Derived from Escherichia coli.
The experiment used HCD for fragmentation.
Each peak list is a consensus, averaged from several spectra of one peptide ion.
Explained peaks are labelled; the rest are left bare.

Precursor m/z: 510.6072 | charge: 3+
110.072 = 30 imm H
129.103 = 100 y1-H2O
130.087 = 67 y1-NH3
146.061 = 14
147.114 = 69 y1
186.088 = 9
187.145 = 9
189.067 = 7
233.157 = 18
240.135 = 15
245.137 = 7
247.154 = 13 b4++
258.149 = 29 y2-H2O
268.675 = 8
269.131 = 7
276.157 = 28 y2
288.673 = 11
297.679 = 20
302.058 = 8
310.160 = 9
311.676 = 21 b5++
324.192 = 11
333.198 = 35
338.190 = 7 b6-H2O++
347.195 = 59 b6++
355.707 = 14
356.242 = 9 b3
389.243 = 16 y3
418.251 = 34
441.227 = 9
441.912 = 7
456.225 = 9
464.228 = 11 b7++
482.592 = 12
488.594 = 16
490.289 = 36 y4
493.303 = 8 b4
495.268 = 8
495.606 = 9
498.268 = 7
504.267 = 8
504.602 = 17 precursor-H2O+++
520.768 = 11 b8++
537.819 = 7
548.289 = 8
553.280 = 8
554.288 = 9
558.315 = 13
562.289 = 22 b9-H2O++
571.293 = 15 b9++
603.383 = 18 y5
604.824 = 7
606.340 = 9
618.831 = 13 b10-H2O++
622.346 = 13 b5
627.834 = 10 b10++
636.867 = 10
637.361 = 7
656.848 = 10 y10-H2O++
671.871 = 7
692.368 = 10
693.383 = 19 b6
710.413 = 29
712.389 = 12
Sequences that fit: {"AKRHEAW[Trioxidation]ITLEK": "99%"}
Modifications: trioxidation on W7 | Theoretical neutral mass: 1528.7998 Da | Protein's organism: Escherichia coli